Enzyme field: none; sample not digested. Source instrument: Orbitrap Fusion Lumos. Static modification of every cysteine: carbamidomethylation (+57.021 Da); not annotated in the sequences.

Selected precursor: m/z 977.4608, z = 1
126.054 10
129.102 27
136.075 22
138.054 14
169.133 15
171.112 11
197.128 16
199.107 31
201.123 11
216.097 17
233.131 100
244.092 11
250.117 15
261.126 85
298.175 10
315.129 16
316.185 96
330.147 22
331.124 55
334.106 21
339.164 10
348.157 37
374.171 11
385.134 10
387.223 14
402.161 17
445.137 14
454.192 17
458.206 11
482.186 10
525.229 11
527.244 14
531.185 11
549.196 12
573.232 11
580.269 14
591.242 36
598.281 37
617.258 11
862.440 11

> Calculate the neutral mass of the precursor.
Result 976.454 Da; calc: (m/z − 1.00728) × 1.

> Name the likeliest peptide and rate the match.
M[Oxidation]LSQDAPTV - 99%

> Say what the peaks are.
171.112: int. PT-CO
197.128: b2-CH4SO
199.107: int. PT
201.123: y2-H2O
216.097: int. SQ
233.131: a2
244.092: int. QD
261.126: b2
298.175: y3-H2O
315.129: int. QDA
316.185: y3
331.124: int. SQD
348.157: b3
387.223: y4
402.161: int. SQDA
458.206: b4-H2O
527.244: b5-CH4SO
573.232: b5-H2O
591.242: b5
598.281: b6-CH4SO

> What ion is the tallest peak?
The peak at m/z 233.131 is the ion a2, which here means the first 2 residues (ML), charge 1+, minus CO.